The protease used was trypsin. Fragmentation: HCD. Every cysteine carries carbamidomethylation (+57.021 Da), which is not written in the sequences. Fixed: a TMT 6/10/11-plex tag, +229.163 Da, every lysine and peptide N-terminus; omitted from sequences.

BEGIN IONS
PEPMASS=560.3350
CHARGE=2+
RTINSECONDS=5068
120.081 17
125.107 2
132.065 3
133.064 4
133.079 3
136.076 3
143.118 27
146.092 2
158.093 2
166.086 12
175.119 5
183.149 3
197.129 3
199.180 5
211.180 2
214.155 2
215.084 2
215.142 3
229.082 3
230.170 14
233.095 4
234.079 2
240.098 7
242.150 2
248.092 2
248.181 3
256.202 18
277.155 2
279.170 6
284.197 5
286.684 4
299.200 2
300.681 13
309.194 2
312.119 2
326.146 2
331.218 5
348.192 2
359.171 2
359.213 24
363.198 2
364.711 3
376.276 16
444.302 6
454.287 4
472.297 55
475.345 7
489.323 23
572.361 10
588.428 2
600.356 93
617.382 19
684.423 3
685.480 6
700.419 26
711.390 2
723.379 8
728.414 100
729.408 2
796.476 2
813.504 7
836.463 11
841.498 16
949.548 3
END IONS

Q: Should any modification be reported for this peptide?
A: No, nothing to report.

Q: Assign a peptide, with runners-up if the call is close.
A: ELQQLLF [almost certain]

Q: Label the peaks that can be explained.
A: y1 166.086; y2 279.170; b1 359.213; b2 472.297; b3 600.356; b4 728.414; b5 841.498; b2-H2O 454.287; b4-NH3 711.390; a1 331.218; a2 444.302; a3 572.361; a4 700.419; a5 813.504; int LQ-CO 214.155; int LQ 242.150; F immonium 120.081; intact tag 230.170

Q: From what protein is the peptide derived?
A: Schlafen family member 11 (SLFN11, Q7Z7L1), residues 392 to 398.

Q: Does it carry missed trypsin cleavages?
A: Missed sites: 0.